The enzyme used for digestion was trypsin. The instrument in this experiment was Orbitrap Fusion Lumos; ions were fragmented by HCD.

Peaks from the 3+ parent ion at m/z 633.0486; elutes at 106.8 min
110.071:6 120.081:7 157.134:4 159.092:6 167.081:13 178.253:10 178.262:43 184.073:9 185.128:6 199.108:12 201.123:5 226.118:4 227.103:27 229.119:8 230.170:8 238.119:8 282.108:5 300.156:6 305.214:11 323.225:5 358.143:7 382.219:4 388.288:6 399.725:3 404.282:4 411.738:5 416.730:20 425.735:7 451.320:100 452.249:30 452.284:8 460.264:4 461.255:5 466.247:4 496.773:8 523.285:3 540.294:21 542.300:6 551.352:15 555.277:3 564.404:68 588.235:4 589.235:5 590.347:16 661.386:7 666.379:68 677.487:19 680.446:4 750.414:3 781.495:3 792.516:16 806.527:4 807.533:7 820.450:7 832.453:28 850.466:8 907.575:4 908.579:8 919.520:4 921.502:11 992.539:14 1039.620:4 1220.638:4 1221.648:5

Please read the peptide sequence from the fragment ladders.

Neutral precursor mass: 1896.124 Da, from m/z 633.0486 at charge 3+.

Series: y; read from: C-terminus; start: water plus a proton (19.018):
y1 451.320: +432.302 = K(+304.21)
y2 564.404: +113.084 = L/I
y3 677.487: +113.083 = L/I
y4 792.516: +115.029 = D
What is left from the last y ion to MH+: 1104.62 = an open gap

b series from the N-terminal end, starting value H+ (1.007):
b1 452.284: +451.277 = F with the terminal +304.21
b2 551.352: +99.068 = V
b3 666.379: +115.027 = D
b5 850.466: +184.087 = a gap that fits P + S (order open)
b6 921.502: +71.036 = A
b7 992.539: +71.037 = A

b 992.539 plus y 792.516 differs from the neutral mass plus two protons by 113.08 = L/I

The steps fix [TMTpro]-FVD<gap 184.087>AALDLLK[TMTpro], where a mass stands for residues that they leave open. Any L could be I.

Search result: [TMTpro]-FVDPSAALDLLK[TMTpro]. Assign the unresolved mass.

Gap 184.087 -> PS (184.085)
The peptide's calculated mass is 1896.122 Da.

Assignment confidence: near certain, 99%
Ions assigned:
y1+ 451.320
y2+ 564.404
y3+ 677.487
y4+ 792.516
b1+ 452.284
b2+ 551.352
b3+ 666.379
b5+ 850.466
b6+ 921.502
b7+ 992.539
b5-H2O+ 832.453
int. AL-CO 157.134
int. AL 185.128
int. LD-CO 201.123
int. LD 229.119
int. ALD 300.156
int. PSAALD 555.277
immonium F 120.081
tag ion 305.214